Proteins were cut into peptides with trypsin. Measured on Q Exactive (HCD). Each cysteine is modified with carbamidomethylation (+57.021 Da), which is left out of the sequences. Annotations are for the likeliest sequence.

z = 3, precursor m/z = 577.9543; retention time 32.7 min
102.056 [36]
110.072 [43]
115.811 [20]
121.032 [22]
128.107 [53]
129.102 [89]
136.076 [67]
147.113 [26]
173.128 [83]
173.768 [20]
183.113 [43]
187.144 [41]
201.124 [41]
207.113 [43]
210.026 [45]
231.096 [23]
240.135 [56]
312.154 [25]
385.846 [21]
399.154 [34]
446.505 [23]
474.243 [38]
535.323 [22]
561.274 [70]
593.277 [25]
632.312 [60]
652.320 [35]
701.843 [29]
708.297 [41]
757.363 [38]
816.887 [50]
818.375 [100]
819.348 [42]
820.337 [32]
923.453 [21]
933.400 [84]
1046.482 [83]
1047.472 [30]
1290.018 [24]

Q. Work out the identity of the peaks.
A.
ion	m/z
imm. E	102.056
a2	173.128
b2-H2O	183.113
b2	201.124
int(TE)	231.096
b3-H2O	312.154
y4	474.243
y5	561.274
y6	632.312
y12++	652.320
y13++	701.843
y14-H2O++	757.363
y15++	816.887
y8	818.375
y9	933.400
y10	1046.482

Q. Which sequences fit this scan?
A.
1) VTEVEKLDGEASANNR [near certain]

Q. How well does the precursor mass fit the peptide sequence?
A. With a calculated m/z of 577.9551, the error comes to -1.4 ppm.

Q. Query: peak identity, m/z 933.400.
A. m/z 933.400 corresponds to y9, i.e. the last 9 residues (DGEASANNR), charge 1+.

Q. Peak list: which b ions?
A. b2.

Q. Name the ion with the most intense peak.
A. The peak at m/z 818.375 is the ion y8, which here means the last 8 residues (GEASANNR), charge 1+.